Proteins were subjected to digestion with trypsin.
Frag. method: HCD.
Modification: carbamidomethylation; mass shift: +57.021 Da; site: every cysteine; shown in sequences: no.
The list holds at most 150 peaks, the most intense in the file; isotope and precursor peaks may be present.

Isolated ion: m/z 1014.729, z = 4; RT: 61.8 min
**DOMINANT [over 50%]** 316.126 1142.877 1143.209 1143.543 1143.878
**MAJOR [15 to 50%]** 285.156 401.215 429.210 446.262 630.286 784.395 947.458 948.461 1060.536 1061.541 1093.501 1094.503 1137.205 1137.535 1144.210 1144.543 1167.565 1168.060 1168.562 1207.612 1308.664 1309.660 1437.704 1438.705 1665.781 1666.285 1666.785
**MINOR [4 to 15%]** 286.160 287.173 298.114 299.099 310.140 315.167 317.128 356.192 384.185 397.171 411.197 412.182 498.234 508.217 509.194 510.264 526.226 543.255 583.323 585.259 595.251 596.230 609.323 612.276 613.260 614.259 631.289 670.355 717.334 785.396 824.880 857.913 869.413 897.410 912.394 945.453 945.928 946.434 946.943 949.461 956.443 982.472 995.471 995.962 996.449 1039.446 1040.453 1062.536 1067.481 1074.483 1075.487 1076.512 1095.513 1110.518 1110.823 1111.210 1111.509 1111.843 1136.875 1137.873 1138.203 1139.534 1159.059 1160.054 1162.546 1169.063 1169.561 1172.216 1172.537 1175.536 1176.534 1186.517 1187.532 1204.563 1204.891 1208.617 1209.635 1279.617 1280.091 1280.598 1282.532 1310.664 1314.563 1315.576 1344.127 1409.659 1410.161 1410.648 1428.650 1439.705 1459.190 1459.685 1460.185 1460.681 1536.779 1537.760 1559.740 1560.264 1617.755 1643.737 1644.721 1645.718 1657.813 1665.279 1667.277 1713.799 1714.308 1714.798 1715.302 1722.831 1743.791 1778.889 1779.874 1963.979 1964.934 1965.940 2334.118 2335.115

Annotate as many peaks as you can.
446.262 -> y4, 583.323 -> y5, 670.355 -> y6, 784.395 -> y7, 947.458 -> y8, 1060.536 -> y9, 1207.612 -> y10, 1308.664 -> y11, 1437.704 -> y12, 1536.779 -> y13, 1778.889 -> y16, 1963.979 -> y18, 982.472 -> y18^2, 2334.118 -> y21, 1167.565 -> y21^2, 1279.617 -> y23^2, 1344.127 -> y24^2, 1409.659 -> y25^2, 1459.190 -> y26^2, 1665.279 -> y30^2, 1110.518 -> y30^3, 1713.799 -> y31^2, 1142.877 -> y31^3, 316.126 -> b4, 429.210 -> b5, 543.255 -> b6, 630.286 -> b7, 1139.534 -> b12, 1075.487 -> b21^2, 384.185 -> y7-NH3^2, 945.453 -> y17-NH3^2, 1159.059 -> y21-NH3^2, 298.114 -> b4-H2O, 299.099 -> b4-NH3, 411.197 -> b5-H2O, 412.182 -> b5-NH3, 526.226 -> b6-NH3, 612.276 -> b7-H2O, 613.260 -> b7-NH3, 1187.532 -> b24-H2O^2, 401.215 -> a5, 285.156 -> internal-GIN, 310.140 -> internal-PPD, 315.167 -> internal-INS, 397.171 -> internal-SPPD, 609.323 -> internal-PPDSIV, 286.160 -> internal-GIN+i, 317.128 -> b4+i, 614.259 -> b7-NH3+i, 631.289 -> b7+i, 785.396 -> y7+i, 948.461 -> y8+i, 949.461 -> y8+2i, 1061.541 -> y9+i, 1062.536 -> y9+2i, 1143.209 -> y31^3+i, 1143.543 -> y31^3+2i, 1143.878 -> y31^3+3i, 1168.060 -> y21^2+i, 1168.562 -> y21^2+2i, 1169.063 -> y21^2+3i, 1208.617 -> y10+i, 1309.660 -> y11+i, 1310.664 -> y11+2i, 1410.161 -> y25^2+i, 1438.705 -> y12+i, 1439.705 -> y12+2i, 1459.685 -> y26^2+i, 1460.185 -> y26^2+2i, 1460.681 -> y26^2+3i, 1665.781 -> y30^2+i, 1666.285 -> y30^2+2i, 1666.785 -> y30^2+3i, 1714.308 -> y31^2+i, 1714.798 -> y31^2+2i, 1715.302 -> y31^2+3i, 2335.115 -> y21+i

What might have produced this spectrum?
NSGGINSPPDSIVMESHPSWGQGGQVETFLYNSHGIEK - confident, 99%

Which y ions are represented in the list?
y4, y5, y6, y7, y8, y9, y10, y11, y12, y13, y16, y18, y21, y23, y24, y25, y26, y30 and y31.

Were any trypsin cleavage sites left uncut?
No.

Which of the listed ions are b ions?
b4, b5, b6, b7, b12 and b21.